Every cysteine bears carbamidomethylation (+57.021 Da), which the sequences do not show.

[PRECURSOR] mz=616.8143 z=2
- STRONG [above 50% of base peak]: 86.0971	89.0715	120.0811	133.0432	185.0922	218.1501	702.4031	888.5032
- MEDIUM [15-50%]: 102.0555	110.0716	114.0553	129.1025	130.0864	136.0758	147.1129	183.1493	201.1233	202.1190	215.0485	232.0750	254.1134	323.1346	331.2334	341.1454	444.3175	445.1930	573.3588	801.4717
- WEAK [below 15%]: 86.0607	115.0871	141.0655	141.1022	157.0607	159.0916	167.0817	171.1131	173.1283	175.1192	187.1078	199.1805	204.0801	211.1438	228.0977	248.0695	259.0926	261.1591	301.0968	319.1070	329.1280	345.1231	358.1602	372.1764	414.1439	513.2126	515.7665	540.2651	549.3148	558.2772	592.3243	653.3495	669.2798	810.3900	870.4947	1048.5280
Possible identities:
1) [+42.0106]-AACSVEELLAK | 0.99
Modified residues: acetylation on the N-terminus
Molecular formula: C52H89N13O19S
Precursor mass error: +1.8 ppm
Share of listed intensity explained: 62%
Cleavages seen: 10 of 10
Observed mass: 1231.614 Da
Order not shown by the fragments: none
Identified fragments:
147.1129 y1
218.1501 y2
331.2334 y3
444.3175 y4
573.3588 y5
702.4031 y6
801.4717 y7
888.5032 y8
1048.5280 y9
114.0553 b1
185.0922 b2
345.1231 b3
129.1025 y1-H2O
130.0864 y1-NH3
201.1233 y2-NH3
870.4947 y8-H2O
515.7665 y9-H2O^2
167.0817 b2-H2O
414.1439 b4-H2O
513.2126 b5-H2O
86.0607 a1
187.1078 int. SV
204.0801 int. AC-CO
232.0750 int. AC
248.0695 int. CS
259.0926 int. EE
301.0968 int. ACS-H2O
319.1070 int. ACS
358.1602 int. VEE
372.1764 int. EEL
445.1930 int. SVEE
86.0971 Imm-L/I
102.0555 Imm-E
133.0432 Imm-C(cam)

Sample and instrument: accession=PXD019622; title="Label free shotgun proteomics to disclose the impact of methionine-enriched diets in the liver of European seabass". The analysed material came from Dicentrarchus labrax. Recorded for this sample: material: liver; time: 85 days of feeding. The proteins were cleaved with trypsin. MS used: Q Exactive.